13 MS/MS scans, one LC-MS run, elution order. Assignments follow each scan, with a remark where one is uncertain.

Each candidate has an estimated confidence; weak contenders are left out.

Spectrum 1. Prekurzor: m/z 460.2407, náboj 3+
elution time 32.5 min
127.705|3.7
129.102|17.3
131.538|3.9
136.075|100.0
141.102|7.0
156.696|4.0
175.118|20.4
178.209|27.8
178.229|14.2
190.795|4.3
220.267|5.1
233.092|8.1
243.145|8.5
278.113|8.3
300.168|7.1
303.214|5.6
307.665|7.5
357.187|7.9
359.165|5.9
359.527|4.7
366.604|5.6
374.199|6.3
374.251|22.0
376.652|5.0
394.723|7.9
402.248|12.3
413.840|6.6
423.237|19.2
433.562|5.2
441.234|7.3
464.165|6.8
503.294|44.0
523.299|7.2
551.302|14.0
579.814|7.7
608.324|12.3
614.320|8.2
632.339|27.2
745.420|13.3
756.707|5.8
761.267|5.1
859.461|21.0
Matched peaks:
  136.075 imm(Y)
  503.294 y(4)
  632.339 y(5)
  374.251 y(3)
  859.461 y(7)
  175.118 y(1)
  551.302 y(8)(2+)
  745.420 y(6)
  608.324 y(9)(2+)
  243.145 y(4)-H2O(2+)
  278.113 b(2)
  614.320 y(5)-H2O
  357.187 int(NK[+114.0429])
  307.665 y(5)-H2O(2+)
  303.214 y(2)
Rank 1: YNK[+114.0429]NLEEAKR
Certainty: 0.99
Calculated mass: 1377.7001 Da | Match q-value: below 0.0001

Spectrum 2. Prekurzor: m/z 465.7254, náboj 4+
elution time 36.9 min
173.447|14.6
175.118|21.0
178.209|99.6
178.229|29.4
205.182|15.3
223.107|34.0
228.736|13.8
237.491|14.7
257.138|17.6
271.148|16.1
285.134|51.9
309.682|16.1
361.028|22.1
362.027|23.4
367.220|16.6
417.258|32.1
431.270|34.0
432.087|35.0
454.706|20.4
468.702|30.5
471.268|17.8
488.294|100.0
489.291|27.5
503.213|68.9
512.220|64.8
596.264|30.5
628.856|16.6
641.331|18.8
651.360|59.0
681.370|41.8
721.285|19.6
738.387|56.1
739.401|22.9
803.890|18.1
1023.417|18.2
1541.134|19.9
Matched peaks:
  488.294 y(3)
  503.213 b(9)-H2O(2+)
  512.220 b(9)(2+)
  651.360 y(4)
  738.387 y(5)
  285.134 b(2)
  417.258 y(2)
  596.264 b(11)-H2O(2+)
  468.702 b(8)(2+)
  175.118 y(1)
  1023.417 b(9)
  471.268 y(3)-NH3
  257.138 a(2)
Rank 1: FHAQHEGESVSYAK[+114.0429]R
Certainty: 0.99
Calculated mass: 1858.8711 Da | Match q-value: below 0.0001

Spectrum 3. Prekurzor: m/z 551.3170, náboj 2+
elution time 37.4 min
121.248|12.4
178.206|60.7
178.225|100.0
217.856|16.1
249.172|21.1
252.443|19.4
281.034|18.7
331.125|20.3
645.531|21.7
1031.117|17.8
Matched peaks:
  331.125 b(3)
Rank 1: NSEVVAIK[+114.0429]K
Certainty: 0.55
Other contenders: something else, probability 0.45

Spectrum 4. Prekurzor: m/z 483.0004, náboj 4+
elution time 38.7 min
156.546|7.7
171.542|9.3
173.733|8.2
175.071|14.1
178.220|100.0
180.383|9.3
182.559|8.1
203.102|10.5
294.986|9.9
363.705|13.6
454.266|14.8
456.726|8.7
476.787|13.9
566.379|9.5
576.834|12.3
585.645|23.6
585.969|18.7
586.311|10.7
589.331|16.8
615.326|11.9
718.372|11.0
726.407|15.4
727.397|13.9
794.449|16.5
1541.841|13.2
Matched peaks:
  585.645 y(14)(3+)
  589.331 y(4)
  726.407 y(5)
  175.071 b(2)
  476.787 y(7)(2+)
  363.705 y(5)(2+)
  718.372 y(11)-NH3(2+)
Rank 1: SSSSKQEQDLLHK[+114.0429]TAR
Certainty: 0.90
Calculated mass: 1927.9712 Da | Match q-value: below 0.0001

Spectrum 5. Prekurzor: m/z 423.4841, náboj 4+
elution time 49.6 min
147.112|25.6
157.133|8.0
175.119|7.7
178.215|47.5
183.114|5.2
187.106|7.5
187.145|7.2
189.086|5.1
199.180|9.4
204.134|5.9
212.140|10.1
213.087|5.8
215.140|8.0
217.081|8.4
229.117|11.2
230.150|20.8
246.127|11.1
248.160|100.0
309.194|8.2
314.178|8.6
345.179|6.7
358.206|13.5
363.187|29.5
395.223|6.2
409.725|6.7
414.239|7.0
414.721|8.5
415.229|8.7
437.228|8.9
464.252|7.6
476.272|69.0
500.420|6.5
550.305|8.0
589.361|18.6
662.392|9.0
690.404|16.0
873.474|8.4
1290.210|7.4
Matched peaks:
  248.160 y(2)
  476.272 y(4)
  363.187 y(3)
  147.112 y(1)
  230.150 b(2)
  589.361 y(5)
  690.404 y(6)
  358.206 b(3)
  229.117 int(LD)
  212.140 b(2)-H2O
  437.228 b(6)(2+)
  873.474 b(6)
  217.081 int(DT)
  215.140 int(TL)
  187.145 int(TL-CO)
  345.179 y(3)-H2O
  189.086 int(DT-CO)
Rank 1: KTQK[+114.0429]C[+57.0215]LQTLLDTK
Certainty: 0.95
Other contenders: K[+114.0429]TQKC[+57.0215]LQTLLDTK, probability 0.05
The site of the modification is ambiguous.
Calculated mass: 1689.9084 Da | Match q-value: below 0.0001

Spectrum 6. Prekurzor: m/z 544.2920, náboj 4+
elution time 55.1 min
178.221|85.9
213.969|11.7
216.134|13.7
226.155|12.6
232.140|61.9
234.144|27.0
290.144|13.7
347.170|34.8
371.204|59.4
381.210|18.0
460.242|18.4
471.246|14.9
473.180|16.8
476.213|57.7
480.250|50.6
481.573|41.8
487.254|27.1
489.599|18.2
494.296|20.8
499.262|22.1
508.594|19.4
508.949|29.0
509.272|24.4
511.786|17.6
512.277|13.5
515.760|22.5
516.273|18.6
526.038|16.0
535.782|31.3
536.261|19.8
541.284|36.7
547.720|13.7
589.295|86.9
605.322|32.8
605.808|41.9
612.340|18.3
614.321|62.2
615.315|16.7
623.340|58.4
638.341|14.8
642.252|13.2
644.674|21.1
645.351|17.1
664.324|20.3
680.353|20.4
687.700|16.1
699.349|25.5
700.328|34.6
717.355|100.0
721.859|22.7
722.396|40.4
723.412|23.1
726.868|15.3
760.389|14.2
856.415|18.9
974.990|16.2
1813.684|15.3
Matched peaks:
  623.340 y(5)
  605.808 b(11)(2+)
  722.396 y(6)
  541.284 b(10)(2+)
  605.322 y(5)-H2O
  234.144 y(2)
  494.296 y(4)
  381.210 y(3)
  974.990 y(16)(2+)
  726.868 b(12)(2+)
  216.134 y(2)-H2O
  226.155 b(2)
Rank 1: KPSASERLPDEK[+114.0429]VELFSK
Certainty: 0.90
Calculated mass: 2173.1379 Da | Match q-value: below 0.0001

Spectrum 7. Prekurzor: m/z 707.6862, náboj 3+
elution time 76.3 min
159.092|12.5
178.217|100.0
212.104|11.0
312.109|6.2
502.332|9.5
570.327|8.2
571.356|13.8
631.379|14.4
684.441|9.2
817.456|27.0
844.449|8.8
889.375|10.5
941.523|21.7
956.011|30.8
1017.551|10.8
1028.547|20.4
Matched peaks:
  817.456 y(5)
  631.379 y(4)
  159.092 imm(W)
  212.104 b(2)
  889.375 b(8)
  502.332 y(3)
Rank 1: NPLFC[+57.0215]GAENTSLWELK[+114.0429]K
Certainty: 0.85
Other contenders: something else, probability 0.15
Calculated mass: 2120.0361 Da | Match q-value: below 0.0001

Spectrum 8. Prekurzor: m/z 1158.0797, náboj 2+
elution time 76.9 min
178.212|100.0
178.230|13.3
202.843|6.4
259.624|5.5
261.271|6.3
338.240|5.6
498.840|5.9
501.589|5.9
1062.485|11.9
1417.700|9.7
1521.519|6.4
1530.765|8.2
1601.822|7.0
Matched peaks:
  1062.485 y(9)
  1417.700 y(11)
  1530.765 y(12)
  1601.822 y(13)
Rank 1: ALDEGDIALLK[+114.0429]TYGQSTYSR
Certainty: 0.60
Other contenders: something else, probability 0.40

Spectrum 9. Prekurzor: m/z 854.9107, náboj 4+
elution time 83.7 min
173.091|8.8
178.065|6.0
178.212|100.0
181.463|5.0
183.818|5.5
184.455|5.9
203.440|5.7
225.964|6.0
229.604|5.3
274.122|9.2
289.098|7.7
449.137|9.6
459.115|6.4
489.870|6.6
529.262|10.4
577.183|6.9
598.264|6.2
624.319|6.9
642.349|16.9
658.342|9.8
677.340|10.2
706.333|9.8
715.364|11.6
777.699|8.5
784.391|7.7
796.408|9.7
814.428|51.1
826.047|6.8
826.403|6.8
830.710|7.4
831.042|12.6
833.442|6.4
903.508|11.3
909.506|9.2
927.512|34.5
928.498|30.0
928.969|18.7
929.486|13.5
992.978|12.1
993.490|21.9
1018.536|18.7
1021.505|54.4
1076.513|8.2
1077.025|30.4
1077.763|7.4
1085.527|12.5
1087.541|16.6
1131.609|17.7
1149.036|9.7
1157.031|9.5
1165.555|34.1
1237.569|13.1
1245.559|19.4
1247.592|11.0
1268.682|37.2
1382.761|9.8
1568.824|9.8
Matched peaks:
  1021.505 y(15)(2+)
  814.428 b(8)
  1268.682 y(9)
  927.512 b(9)
  1165.555 y(17)(2+)
  1077.025 y(16)-NH3(2+)
  1245.559 y(18)(2+)
  1018.536 y(7)
  1131.609 y(8)
  1087.541 b(10)
  831.042 y(18)(3+) 13C
  1085.527 y(16)(2+)
  992.978 y(14)(2+)
  715.364 b(7)
  903.508 y(6)
  1247.592 b(11)
  677.340 y(4)
  658.342 b(6)
  796.408 b(8)-H2O
  1157.031 y(17)-NH3(2+)
  909.506 b(9)-H2O
  274.122 int(LC[+57.0215])
  173.091 b(2)
  1076.513 y(16)-H2O(2+)
  289.098 int(C[+57.0215]Q)
  830.710 y(18)(3+)
Rank 1: TALKEDGVLC[+57.0215]C[+57.0215]QGEC[+57.0215]QWLHLDLIK[+114.0429]EMR
Certainty: 0.99
Calculated mass: 3415.6145 Da | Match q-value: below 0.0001

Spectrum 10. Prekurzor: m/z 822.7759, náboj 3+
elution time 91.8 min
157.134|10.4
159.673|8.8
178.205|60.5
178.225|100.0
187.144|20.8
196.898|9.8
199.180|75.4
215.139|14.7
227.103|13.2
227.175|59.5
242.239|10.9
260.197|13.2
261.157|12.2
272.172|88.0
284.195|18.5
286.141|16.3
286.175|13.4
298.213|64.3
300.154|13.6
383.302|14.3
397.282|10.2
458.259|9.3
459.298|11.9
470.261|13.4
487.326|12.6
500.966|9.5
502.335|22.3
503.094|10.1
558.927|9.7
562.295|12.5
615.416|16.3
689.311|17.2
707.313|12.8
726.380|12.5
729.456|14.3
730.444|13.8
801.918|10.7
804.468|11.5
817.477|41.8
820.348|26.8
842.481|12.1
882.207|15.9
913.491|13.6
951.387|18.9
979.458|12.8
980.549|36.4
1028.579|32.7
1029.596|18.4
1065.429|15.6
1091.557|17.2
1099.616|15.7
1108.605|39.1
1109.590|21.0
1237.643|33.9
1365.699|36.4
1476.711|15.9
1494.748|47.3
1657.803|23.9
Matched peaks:
  199.180 a(2)
  298.213 b(3)
  227.175 b(2)
  1494.748 y(11)
  817.477 y(6)
  1108.605 y(8)
  980.549 y(7)
  1365.699 y(10)
  1237.643 y(9)
  1657.803 y(12)
  502.335 y(3)
  284.195 int(AIV)
  286.141 int(VAD)
  615.416 y(4)
  730.444 y(5)
  300.154 int(ADL)
  260.197 y(2)
  397.282 int(LAIV)
Rank 1: LLAIVADLYEQEQYSDLK[+114.0429]IK
Certainty: 0.98
Calculated mass: 2465.3054 Da | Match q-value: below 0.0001

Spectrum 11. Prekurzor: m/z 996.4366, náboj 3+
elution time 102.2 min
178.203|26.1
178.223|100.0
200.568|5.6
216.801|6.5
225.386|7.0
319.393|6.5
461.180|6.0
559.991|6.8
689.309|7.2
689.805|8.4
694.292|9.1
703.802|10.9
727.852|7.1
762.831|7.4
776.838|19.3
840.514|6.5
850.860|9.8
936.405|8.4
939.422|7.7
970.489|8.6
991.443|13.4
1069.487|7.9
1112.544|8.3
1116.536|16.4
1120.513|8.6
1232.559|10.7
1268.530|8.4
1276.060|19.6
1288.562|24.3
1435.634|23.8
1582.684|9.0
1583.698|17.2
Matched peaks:
  1288.562 y(12)
  1435.634 y(13)
  776.838 b(14)(2+)
  1116.536 y(10)
  694.292 b(13)-H2O(2+)
  1582.684 y(14)
  1268.530 b(12)
  936.405 b(17)(2+)
  461.180 b(9)(2+)
Rank 1: DGHQSSHGDIFSHFFGDFGFMFGGTPR
Certainty: 0.60
Other contenders: something else, probability 0.40

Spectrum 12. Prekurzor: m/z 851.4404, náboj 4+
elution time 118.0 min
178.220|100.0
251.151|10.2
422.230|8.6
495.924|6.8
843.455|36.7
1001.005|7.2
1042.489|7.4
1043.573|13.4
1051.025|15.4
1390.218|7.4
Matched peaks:
  843.455 y(7)
  1043.573 y(9)
  251.151 b(2)
  422.230 y(7)(2+)
Rank 1: IHPVSTMVK[+114.0429]GMYGIENEVFLSLPC[+57.0215]ILNAR
Certainty: 0.60
Other contenders: something else, probability 0.40

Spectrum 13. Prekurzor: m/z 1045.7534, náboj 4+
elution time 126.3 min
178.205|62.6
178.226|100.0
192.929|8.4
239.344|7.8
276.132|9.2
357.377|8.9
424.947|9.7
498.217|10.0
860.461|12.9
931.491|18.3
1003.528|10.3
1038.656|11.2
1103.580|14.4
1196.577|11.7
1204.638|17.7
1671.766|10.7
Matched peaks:
  931.491 y(9)
  1204.638 y(12)
  1103.580 y(11)
  860.461 y(8)
  276.132 b(2)
Rank 1: QFLLDSGYFSDNILC[+57.0215]HFC[+57.0215]ASMISGLVTTAASMPVDIAK
Certainty: 0.60
Other contenders: something else, probability 0.40

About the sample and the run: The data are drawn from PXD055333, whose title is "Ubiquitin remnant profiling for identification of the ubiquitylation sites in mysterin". The sample comes from Homo sapiens. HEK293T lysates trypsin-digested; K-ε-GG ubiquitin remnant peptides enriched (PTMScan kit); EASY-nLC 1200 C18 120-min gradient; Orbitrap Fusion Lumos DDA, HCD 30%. Conditions of this sample: strain: HEK293T; material: cells; genotype: mysterin RING finger mutant (H4014N) overexpression; extract: K-ε-GG ubiquitin remnant peptide enrichment. Cleaved with trypsin. Fragmentation by HCD; spectra measured on Orbitrap Fusion Lumos.